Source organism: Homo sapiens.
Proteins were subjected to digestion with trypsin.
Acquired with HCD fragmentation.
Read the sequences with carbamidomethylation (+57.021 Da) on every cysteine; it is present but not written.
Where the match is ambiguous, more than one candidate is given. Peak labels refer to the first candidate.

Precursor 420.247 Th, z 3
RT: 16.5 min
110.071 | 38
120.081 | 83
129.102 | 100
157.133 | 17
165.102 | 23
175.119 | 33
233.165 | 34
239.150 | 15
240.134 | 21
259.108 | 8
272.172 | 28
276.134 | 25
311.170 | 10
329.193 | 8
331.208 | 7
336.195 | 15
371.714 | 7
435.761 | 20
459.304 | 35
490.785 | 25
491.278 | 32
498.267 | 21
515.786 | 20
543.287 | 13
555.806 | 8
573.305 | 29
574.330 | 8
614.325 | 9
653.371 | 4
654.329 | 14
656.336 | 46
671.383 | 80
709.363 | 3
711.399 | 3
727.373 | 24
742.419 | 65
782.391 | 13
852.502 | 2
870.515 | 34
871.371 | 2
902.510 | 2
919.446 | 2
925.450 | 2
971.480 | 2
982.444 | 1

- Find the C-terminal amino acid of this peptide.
  Lysine, i.e. K.

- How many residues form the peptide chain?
  The peptide is 11 residues long.

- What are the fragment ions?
  459.304 y4, 574.330 y5, 671.383 y6, 336.195 y6^2, 742.419 y7, 371.714 y7^2, 870.515 y8, 435.761 y8^2, 129.102 y1-H2O, 653.371 y6-H2O, 852.502 y8-H2O, 490.785 y9-H2O^2, 491.278 y9-NH3^2, 233.165 a2, 276.134 internal FQ, 120.081 imm F

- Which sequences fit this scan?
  {"IFQKAPDGVRK": 0.99}

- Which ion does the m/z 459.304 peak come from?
  The ion at m/z 459.304 is y4, corresponding to the last 4 residues (GVRK), charge 1+.

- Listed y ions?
  y4, y5, y6, y7 and y8.

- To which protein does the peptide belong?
  Pre-mRNA-splicing factor ATP-dependent RNA helicase PRP16 (DHX38, Q92620), residues 790 to 800.

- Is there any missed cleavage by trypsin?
  Cleavage did not occur after K4 and R10; the total is 2.